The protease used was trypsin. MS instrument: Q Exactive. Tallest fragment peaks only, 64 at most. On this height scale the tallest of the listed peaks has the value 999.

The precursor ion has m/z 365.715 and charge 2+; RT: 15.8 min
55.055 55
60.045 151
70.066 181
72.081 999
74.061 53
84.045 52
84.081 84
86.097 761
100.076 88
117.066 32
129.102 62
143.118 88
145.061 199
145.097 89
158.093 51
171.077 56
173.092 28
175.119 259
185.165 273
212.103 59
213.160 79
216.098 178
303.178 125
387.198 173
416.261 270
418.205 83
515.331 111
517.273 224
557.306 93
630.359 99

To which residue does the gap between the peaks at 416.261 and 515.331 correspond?
Gap 99.070: valine (V), residue mass 99.068.

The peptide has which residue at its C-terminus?
The residue is arginine (R).

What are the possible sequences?
SGAVLAGR
Confidence in the match: secure

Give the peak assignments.
- a1, 60.05
- imm V, 72.08
- imm L/I, 86.10
- a2, 117.07
- b2, 145.06
- y1-NH3, 158.09
- y1, 175.12
- internal VL-CO, 185.17
- internal VL, 213.16
- b3, 216.10
- y3, 303.18
- y4, 416.26
- y5, 515.33

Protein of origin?
Alpha-1B-glycoprotein (A1BG, P04217), residues 410 to 417.

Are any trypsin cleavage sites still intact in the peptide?
No site was missed.

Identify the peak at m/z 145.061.
The ion observed at m/z 145.061 is b2. It represents the first 2 residues (SG), charge 1+.

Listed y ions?
y1, y3, y4 and y5.